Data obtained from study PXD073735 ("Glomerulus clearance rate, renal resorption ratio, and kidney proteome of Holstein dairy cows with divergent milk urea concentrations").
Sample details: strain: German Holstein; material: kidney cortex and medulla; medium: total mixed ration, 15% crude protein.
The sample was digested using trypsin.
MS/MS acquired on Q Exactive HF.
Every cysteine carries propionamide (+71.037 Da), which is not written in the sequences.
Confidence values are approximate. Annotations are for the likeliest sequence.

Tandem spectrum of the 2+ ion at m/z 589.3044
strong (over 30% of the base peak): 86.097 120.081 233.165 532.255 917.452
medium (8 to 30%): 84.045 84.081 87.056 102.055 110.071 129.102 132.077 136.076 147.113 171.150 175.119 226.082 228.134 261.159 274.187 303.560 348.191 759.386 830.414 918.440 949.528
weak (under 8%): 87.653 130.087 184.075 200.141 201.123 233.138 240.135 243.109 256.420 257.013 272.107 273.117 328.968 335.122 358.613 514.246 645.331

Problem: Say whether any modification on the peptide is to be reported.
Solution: No reportable modification.

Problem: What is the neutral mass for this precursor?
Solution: Neutral mass = 2 × (m/z − 1.00728) = 1176.594 Da.

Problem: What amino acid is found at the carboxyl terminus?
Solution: K, lysine.

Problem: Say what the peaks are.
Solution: 84.081 is immonium K-NH3, 86.097 is immonium L/I, 87.056 is immonium N, 120.081 is immonium F, 129.102 is y1-H2O, 130.087 is y1-NH3, 147.113 is y1, 200.141 is int. NL-CO, 201.123 is int. IS, 228.134 is int. NL, 233.165 is a2, 261.159 is b2, 272.107 is int. PC, 273.117 is int. SAN, 348.191 is b3, 514.246 is y4-H2O, 532.255 is y4, 645.331 is y5, 759.386 is y6, 830.414 is y7, 917.452 is b8

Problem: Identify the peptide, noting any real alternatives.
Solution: {"FISANLPCNK": "99%"}

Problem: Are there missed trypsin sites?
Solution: No missed cleavages.

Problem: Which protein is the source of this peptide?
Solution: Receptor-type tyrosine-protein phosphatase F (PTPRF, A7MBJ4), residues 1647 to 1656 (not unique: other genes encoding it, 2).

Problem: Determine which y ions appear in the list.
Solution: y1, y4, y5, y6 and y7.